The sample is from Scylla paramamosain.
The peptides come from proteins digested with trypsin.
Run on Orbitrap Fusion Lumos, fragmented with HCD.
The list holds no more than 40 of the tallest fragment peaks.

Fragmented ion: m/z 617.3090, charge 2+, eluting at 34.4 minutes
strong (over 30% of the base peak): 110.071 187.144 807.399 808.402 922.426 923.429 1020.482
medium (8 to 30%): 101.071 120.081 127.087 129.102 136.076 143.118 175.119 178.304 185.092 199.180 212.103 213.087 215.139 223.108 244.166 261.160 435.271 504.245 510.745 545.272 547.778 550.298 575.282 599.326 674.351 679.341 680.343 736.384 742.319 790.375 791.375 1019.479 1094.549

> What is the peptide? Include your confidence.
TLPDQEDRIF
Est. probability: 99%
Alternative assignments: -

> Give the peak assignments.
* 435.271 = y3
* 550.298 = y4
* 679.341 = y5
* 807.399 = y6
* 922.426 = y7
* 1019.479 = y8
* 215.139 = b2
* 261.160 = y2-H2O
* 790.375 = y6-NH3
* 187.144 = a2
* 101.071 = immonium Q
* 120.081 = immonium F

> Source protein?
Uricase (O3P69_010338, A0AAW0TS19), residues 255 to 264.